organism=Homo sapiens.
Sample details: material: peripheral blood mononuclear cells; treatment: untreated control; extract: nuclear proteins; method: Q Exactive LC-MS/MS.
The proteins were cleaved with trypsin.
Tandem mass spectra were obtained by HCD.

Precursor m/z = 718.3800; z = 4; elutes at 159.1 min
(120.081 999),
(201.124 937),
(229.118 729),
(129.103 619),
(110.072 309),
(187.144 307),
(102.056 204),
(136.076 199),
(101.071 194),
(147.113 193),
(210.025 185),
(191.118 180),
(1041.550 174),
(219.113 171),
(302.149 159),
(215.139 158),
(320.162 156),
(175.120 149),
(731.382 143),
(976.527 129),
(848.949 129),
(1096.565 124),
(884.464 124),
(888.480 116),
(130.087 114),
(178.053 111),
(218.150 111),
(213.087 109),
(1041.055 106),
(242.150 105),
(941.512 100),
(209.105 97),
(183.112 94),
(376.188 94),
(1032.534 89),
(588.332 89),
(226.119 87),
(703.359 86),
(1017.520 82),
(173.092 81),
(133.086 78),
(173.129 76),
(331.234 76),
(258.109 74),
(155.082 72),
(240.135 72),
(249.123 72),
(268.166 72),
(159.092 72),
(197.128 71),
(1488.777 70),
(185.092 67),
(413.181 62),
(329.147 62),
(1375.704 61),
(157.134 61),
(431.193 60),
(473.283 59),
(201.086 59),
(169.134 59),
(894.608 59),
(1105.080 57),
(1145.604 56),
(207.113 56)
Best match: VEFATLQEALAHALTEKEGKDQELAK via the M+1 peak
Probability: 90%
Lower-ranked matches: none found
Monoisotopic mass: 2868.4869 Da; Species: Homo sapiens
Matched peaks: immonium Q = 101.071 | immonium E = 102.056 | immonium H = 110.072 | immonium F = 120.081 | y1-H2O = 129.103 | y1-NH3 = 130.087 | y1 = 147.113 | int AT-H2O = 155.082 | int AT = 173.092 | int TL-CO = 187.144 | int FA-CO = 191.118 | int TL-H2O = 197.128 | int EA = 201.086 | a2 = 201.124 | int AH = 209.105 | int TL = 215.139 | y2 = 218.150 | int FA = 219.113 | b2 = 229.118 | int LQ = 242.150 | int QE = 258.109 | int FAT-H2O = 302.149 | int FAT = 320.162 | int QEA = 329.147 | y3 = 331.234 | b3 = 376.188 | y5 = 588.332 | y6 = 703.359 | y15^2 = 848.949 | y16^2 = 884.464 | y8 = 888.480 | y18^2 = 976.527 | y9 = 1017.520 | y19-NH3^2 = 1032.534 | y19^2 = 1041.055 | y19^2 13C = 1041.550 | y20-NH3^2 = 1096.565 | y20^2 = 1105.080 | y10 = 1145.604 | y12 = 1375.704 | y13 = 1488.777